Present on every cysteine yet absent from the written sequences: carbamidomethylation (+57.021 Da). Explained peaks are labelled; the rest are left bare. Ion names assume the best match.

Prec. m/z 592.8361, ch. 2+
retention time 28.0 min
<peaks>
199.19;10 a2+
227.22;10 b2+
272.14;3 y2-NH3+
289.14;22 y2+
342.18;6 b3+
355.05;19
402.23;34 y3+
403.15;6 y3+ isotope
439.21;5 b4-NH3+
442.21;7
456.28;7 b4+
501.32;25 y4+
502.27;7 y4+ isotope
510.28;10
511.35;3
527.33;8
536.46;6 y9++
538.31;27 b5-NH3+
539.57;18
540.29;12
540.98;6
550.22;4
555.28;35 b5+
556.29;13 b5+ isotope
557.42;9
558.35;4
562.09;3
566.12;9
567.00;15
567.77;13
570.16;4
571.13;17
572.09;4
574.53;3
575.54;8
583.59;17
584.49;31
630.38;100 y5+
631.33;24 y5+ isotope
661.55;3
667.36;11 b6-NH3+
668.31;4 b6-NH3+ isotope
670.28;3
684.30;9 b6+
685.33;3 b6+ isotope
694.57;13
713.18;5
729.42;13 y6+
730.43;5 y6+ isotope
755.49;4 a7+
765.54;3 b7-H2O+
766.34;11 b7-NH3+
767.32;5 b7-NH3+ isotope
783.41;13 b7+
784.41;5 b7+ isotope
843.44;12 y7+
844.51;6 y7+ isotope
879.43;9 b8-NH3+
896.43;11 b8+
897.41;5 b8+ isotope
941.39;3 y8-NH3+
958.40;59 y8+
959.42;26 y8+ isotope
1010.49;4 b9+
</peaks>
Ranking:
1. LLDNVEVINR - firm, 99%
Mods: none | Elemental formula: C51H89N15O17 | Monoisotopic mass: 1183.6561 Da | Mass error: +1.3 ppm | Intensity explained: 69% | Backbone bonds with an ion: 9 of 9 | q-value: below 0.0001 | Source protein: 1-(5-phosphoribosyl)-5-amino-4-imidazole-carboxylate carboxylase (B2M23_11060, A0AAC9W3G5) | Order taken from the database: none

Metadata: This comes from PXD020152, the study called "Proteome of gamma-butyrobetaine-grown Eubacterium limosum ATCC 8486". The sample was prepared from Eubacterium limosum. Experimental condition: strain: ATCC 8486; genome: CP019962.1; material: cells; treatment: gamma-butyrobetaine as growth substrate; dose: 50 mM; medium: defined anaerobic low salt medium. The proteins were cleaved with trypsin. Instrument: Orbitrap Fusion. The fragment scans are low resolution (about ±0.5 m/z).